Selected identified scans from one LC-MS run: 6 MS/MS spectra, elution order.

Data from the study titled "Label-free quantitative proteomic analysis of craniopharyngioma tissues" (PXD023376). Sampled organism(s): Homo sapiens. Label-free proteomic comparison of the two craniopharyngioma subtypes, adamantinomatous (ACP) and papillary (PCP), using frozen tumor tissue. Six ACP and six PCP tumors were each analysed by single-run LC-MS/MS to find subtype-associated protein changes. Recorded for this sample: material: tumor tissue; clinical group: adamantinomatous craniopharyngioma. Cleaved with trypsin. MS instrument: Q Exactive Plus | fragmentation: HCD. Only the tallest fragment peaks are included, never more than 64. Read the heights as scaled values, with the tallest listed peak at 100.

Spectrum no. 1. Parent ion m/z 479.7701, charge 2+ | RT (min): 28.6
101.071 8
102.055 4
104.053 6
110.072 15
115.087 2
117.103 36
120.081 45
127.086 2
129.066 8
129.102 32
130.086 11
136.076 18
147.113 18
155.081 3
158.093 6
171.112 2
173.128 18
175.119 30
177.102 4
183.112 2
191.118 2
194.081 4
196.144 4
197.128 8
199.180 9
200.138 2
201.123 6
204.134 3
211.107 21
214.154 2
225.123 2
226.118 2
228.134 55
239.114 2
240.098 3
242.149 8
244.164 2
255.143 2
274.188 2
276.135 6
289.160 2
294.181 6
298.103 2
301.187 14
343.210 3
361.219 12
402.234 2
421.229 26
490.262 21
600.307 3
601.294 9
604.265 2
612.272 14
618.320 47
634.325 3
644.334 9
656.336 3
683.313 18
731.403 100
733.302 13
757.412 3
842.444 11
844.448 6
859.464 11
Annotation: 731.403: y6 | 228.134: b2 | 618.320: y5 | 175.119: y1 | 421.229: y7-H2O(2+) | 490.262: y4 | 211.107: b2-NH3 | 361.219: y3 | 842.444: y7-NH3 | 859.464: y7 | 601.294: y5-NH3 | 242.149: int(QI) | 101.071: immonium Q | 158.093: y1-NH3 | 102.055: immonium E | 343.210: y3-H2O | 600.307: y5-H2O | 200.138: a2 | 214.154: int(QI-CO) | 274.188: y2
Best hit: VQIQESVR, 0.99
Molecular formula: C40H71N13O14
Intensity explained: 50%
Cleavages seen: 7 of 7
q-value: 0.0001
Organism: Homo sapiens
Measured neutral mass: 957.526 Da
Residues the ladder does not order: none

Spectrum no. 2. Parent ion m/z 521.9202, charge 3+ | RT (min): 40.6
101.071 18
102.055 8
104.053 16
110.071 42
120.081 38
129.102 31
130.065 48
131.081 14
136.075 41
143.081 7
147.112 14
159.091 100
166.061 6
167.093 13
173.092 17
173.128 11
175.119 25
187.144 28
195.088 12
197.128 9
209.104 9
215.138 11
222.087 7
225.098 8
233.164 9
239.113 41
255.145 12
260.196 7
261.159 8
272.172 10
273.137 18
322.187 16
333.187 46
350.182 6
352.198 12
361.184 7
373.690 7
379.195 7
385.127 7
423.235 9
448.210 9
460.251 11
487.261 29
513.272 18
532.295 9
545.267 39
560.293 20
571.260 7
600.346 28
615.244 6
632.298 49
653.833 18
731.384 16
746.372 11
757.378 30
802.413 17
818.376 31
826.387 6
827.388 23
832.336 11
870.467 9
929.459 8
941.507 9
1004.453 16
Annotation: 159.091: immonium W | 632.298: y6 | 333.187: y3 | 110.071: immonium H | 239.113: b2 | 545.267: y5 | 818.376: y7 | 175.119: y1 | 560.293: b5 | 273.137: y5(2+) | 1004.453: y8 | 322.187: int(HIA) | 352.198: b3 | 746.372: b6 | 532.295: a5 | 423.235: b4 | 209.104: int(AH) | 448.210: y4 | 571.260: y9(2+) | 373.690: b6(2+)
Best hit: THIAHWWSPDGTR, 0.99
Molecular formula: C71H98N22O19
Intensity explained: 43%
Cleavages seen: 10 of 12
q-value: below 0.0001
Organism: Homo sapiens
Measured neutral mass: 1562.739 Da
Residues the ladder does not order: T1-H2, G11-T12

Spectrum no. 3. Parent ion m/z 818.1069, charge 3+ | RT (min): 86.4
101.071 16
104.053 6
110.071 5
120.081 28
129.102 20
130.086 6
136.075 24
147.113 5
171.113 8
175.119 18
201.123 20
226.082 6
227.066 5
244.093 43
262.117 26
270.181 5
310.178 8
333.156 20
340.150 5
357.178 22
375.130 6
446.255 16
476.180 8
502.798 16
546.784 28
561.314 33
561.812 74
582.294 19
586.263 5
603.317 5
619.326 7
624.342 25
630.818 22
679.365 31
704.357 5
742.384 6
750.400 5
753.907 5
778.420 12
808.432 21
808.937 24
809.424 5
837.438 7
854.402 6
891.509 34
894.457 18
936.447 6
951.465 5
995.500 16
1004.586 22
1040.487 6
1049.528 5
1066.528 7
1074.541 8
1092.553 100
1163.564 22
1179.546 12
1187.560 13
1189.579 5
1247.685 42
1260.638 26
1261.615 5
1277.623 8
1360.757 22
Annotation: 1092.553: y11 | 244.093: int(QD) | 1247.685: b12 | 891.509: b9 | 679.365: y6 | 546.784: y11(2+) | 624.342: b12(2+) | 808.937: b16(2+) iso1 | 1004.586: b10 | 357.178: int(LQD) | 1360.757: b13 | 808.432: b16(2+) | 894.457: y9 | 175.119: y1 | 995.500: y10 | 446.255: b9(2+) | 101.071: immonium Q | 502.798: b10(2+) | 778.420: b8 | 1074.541: y11-H2O | 837.438: y8 | 110.071: immonium H | 750.400: y7 | 603.317: y12(2+)
Best hit: RPGPAGELLLQDIPTGSAPAAQHR, 0.90
Molecular formula: C106H174N34O33
Intensity explained: 52%
Cleavages seen: 11 of 23
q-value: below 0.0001
Organism: Homo sapiens
Measured neutral mass: 2451.299 Da
Residues the ladder does not order: R1-L8, Q11-D12, P19-H23

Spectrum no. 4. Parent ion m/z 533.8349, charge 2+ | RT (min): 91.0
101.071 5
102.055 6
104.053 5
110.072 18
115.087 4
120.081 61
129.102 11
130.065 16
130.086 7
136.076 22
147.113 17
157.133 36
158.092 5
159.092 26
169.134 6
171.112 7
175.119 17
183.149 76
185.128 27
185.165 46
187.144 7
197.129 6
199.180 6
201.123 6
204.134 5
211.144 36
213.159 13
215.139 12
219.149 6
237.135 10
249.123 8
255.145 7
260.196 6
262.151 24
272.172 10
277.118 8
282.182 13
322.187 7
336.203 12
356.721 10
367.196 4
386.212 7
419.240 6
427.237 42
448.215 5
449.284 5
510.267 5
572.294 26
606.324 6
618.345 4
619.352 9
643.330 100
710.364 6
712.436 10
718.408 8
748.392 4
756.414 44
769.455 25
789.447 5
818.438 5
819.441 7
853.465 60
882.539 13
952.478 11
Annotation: 157.133: a2 | 185.128: b2 | 769.455: y7 | 147.113: y1 | 882.539: y8 | 129.102: y1-H2O | 712.436: y6 | 356.721: y6(2+) | 130.086: y1-NH3 | 260.196: y2 | 101.071: immonium Q
Best hit: ALLGPQNLIK, 0.90
Molecular formula: C49H87N13O13
Intensity explained: 16%
Cleavages seen: 5 of 9
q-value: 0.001
Organism: Homo sapiens
Measured neutral mass: 1065.655 Da
Residues the ladder does not order: A1-L2, P5-L8

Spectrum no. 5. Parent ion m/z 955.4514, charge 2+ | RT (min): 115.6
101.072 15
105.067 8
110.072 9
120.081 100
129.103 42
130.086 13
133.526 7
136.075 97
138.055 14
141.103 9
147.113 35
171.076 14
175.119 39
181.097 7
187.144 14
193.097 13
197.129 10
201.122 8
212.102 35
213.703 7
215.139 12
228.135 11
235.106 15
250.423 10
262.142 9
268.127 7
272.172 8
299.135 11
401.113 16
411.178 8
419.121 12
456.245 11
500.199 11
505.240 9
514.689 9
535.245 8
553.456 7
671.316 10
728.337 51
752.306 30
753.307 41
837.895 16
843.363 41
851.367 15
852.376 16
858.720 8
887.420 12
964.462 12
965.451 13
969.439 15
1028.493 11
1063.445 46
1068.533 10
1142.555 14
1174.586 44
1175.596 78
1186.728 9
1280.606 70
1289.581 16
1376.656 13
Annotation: 120.081: immonium F | 136.075: immonium Y | 1174.586: b10 | 129.103: y1-H2O | 147.113: y1 | 1289.581: b11 | 101.072: immonium Q | 1376.656: b12 | 130.086: y1-NH3 | 1028.493: b9-H2O | 110.072: immonium H
Best hit: KEEFVQGEVQDSHSYK, 0.90
Molecular formula: C83H124N22O30
Intensity explained: 31%
Cleavages seen: 4 of 15
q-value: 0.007
Organism: Homo sapiens
Measured neutral mass: 1908.888 Da
Residues the ladder does not order: K1-Q10, H13-Y15

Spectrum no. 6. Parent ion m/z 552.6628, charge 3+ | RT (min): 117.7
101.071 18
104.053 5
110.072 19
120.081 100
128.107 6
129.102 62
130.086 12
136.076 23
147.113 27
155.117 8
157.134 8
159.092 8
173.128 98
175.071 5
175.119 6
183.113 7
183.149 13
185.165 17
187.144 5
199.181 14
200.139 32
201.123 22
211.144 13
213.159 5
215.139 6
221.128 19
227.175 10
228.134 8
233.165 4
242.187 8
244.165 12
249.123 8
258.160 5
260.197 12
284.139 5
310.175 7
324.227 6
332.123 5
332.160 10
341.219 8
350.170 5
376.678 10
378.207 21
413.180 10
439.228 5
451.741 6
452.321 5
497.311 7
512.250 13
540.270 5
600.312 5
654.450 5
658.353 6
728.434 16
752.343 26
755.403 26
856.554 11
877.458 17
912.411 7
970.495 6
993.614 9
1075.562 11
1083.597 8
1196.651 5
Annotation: 173.128: a2 | 129.102: y1-H2O | 147.113: y1 | 136.076: immonium Y | 201.123: b2 | 110.072: immonium H | 728.434: y13(2+) | 260.197: y2 | 130.086: y1-NH3 | 856.554: y8 | 332.160: int(VYS-H2O) | 993.614: y9 | 242.187: y2-H2O | 497.311: y9(2+) | 183.113: b2-H2O | 654.450: y6 | 187.144: y3(2+) | 350.170: int(VYS)
Best hit: TVYSVLHTTPAILLK, 0.99
Molecular formula: C78H130N18O21
Intensity explained: 39%
Cleavages seen: 7 of 14
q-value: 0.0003
Organism: Homo sapiens
Measured neutral mass: 1654.967 Da
Residues the ladder does not order: T1-V2, Y3-L6, P10-I12